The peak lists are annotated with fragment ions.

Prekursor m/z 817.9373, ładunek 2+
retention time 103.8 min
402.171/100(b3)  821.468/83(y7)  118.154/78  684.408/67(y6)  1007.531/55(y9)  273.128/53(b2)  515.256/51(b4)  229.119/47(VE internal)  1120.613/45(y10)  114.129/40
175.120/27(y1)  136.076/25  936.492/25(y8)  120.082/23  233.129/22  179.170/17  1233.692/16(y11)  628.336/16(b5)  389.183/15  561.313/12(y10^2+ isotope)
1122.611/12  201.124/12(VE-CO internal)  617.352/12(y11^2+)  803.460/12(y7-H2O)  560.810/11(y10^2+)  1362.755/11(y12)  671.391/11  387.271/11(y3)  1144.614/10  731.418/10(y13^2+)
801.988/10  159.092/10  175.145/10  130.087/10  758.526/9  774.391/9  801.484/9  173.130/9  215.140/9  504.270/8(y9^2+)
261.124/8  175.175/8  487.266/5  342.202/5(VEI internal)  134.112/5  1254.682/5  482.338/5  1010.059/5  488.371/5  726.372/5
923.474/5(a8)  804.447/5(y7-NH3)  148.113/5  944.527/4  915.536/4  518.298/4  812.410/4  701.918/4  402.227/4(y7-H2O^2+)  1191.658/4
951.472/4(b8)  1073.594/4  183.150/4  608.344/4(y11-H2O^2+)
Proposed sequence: [+42.0106]-MVEIIADHPAELVR, probability 99%
Theoretical neutral mass: 1633.8498 Da
Explained intensity: 63%
Cleavages seen: 10 of 13
Taxon: Homo sapiens
Neutral mass: 1633.860 Da

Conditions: The sample was taken from Homo sapiens. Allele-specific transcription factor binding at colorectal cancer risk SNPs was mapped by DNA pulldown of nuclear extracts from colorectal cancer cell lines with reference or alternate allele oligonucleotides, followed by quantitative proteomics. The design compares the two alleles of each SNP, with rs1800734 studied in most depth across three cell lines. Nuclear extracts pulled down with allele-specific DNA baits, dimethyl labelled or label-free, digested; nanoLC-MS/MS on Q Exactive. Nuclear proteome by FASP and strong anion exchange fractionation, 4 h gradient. The fragments were produced by HCD.